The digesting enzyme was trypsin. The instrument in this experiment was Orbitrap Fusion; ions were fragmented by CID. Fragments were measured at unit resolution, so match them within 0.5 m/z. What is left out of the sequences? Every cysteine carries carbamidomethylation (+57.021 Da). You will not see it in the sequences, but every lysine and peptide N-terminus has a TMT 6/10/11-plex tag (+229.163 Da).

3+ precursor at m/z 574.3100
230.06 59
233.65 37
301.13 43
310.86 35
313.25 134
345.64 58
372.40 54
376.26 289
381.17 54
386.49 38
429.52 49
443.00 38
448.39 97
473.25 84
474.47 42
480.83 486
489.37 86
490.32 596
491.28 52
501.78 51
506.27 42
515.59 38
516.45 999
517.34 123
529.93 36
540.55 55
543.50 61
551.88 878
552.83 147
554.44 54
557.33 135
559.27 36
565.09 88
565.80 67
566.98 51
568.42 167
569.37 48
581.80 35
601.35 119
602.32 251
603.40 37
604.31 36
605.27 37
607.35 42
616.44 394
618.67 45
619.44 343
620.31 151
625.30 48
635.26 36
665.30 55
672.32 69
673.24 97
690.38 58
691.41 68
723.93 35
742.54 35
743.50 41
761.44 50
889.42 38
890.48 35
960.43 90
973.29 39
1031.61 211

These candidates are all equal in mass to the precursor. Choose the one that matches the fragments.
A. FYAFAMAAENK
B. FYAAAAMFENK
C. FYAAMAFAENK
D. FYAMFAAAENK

Final answer: D, FYAMFAAAENK. b and y ions that find a matching peak: 11 for A, 5 for B, 8 for C and 13 for D.

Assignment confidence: 99%
Assignments:
376.26 y1
381.17 y5++
473.25 y2-NH3
480.83 b6++
490.32 y2
491.28 y2 isotope
516.45 b7++
551.88 b8++
568.42 parent-H2O+++
601.35 y3-H2O
602.32 y3-NH3
603.40 y3-NH3 isotope
616.44 b9++
619.44 y3
620.31 y3 isotope
690.38 y4
742.54 b4
761.44 y5
889.42 b5
960.43 b6
1031.61 b7